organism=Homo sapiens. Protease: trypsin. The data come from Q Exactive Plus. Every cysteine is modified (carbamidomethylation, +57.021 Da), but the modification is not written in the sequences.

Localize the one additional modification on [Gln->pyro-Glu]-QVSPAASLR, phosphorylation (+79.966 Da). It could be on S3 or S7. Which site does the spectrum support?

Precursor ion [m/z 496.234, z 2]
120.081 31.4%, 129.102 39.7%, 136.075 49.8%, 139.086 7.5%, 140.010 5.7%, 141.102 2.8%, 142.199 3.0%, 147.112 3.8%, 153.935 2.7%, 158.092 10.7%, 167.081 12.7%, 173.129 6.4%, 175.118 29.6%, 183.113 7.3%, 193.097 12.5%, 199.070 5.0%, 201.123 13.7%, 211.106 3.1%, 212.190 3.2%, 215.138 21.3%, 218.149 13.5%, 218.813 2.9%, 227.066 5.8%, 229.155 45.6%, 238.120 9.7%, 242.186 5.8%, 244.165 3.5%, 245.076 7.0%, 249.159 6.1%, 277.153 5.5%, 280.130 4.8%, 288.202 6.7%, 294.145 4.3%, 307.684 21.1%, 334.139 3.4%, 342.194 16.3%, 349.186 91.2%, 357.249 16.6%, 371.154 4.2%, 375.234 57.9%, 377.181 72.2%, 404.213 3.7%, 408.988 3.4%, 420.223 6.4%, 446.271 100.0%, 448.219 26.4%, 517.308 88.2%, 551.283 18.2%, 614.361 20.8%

S3 is the site: [Gln->pyro-Glu]-QVS[Phospho]PAASLR. y(3) at 375.234, y(4) at 446.271 and y(5) at 517.308 can be explained by S3 but not by S7.

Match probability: 0.99
Identified fragments:
y(1)-NH3 158.09
internal SL-CO 173.13
y(1) 175.12
a(2) 183.11
b(2)-H2O 193.10
internal SL 201.12
b(2) 211.11
b(3)-H3PO4 280.13
y(2) 288.20
y(6)++ 307.68
y(7)-H3PO4++ 342.19
y(3) 375.23
b(4)-H3PO4 377.18
y(4) 446.27
b(5)-H3PO4 448.22
y(5) 517.31
y(6) 614.36